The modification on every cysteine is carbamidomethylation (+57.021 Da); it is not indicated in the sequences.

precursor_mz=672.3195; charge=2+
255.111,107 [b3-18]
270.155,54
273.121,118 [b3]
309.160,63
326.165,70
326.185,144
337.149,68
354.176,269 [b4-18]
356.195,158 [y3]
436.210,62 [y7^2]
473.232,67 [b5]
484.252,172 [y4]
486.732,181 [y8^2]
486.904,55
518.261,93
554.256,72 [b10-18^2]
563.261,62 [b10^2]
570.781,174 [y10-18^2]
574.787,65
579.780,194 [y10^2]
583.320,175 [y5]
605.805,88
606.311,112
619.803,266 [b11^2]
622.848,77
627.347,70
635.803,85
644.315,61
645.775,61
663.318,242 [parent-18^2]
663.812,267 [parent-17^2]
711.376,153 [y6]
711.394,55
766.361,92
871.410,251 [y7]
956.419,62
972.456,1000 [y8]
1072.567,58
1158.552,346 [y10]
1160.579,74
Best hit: GQSVTCQVQHLS
Confidence: confident, 99%
Alternative assignments: -
Theoretical neutral mass: 1342.6299 Da
Bonds covered: 10 of 11
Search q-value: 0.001
Specificity: one end was not made by the enzyme
Order not shown by the fragments: G1-Q2

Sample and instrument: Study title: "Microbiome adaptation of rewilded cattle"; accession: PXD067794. Derived from Bos taurus. The study examines the gut microbiome of a herd of rewilded cattle foraging on forest plants, grasses and seaweeds, using metagenomics, metaproteomics and plant DNA sequencing. Faecal samples from one collection period were analysed by metaproteomics to see which forages are digested and how microbial functions look. Proteins were proteolysed with trypsin. Instrument of acquisition: timsTOF Pro.